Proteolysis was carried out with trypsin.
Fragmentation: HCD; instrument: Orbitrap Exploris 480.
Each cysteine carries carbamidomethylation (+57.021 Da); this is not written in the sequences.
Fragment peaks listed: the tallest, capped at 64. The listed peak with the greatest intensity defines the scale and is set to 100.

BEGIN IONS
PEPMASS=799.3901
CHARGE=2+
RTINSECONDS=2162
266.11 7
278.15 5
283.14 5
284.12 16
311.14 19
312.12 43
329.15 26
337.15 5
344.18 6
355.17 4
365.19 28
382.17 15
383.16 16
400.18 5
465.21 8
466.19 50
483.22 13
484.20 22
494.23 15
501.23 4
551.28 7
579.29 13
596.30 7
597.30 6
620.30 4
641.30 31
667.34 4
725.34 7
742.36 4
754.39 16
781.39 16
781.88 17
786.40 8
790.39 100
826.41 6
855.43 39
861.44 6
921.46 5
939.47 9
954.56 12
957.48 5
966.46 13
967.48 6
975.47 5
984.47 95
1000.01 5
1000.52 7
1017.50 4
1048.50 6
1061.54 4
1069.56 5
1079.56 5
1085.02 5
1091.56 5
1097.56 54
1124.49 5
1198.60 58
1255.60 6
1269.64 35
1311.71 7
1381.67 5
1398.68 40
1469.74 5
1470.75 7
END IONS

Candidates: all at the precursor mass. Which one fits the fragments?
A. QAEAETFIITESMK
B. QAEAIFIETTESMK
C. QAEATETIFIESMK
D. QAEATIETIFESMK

Final answer: D, QAEATIETIFESMK.

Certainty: 99%
Interpreted peaks: 278.15 (y2) | 365.19 (y3) | 494.23 (y4) | 641.30 (y5) | 754.39 (y6) | 855.43 (y7) | 984.47 (y8) | 1097.56 (y9) | 1198.60 (y10) | 1269.64 (y11) | 1398.68 (y12) | 1469.74 (y13) | 329.15 (b3) | 400.18 (b4) | 501.23 (b5) | 957.48 (b9) | 966.46 (y8-18) | 1079.56 (y9-18) | 1381.67 (y12-17) | 311.14 (b3-18) | 312.12 (b3-17) | 382.17 (b4-18) | 383.16 (b4-17) | 483.22 (b5-18) | 484.20 (b5-17) | 596.30 (b6-18) | 597.30 (b6-17) | 725.34 (b7-18) | 826.41 (b8-18) | 939.47 (b9-18) | 790.39 (parent-18^2+) | 344.18 (internal TIE) | 1470.75 (y13 isotope)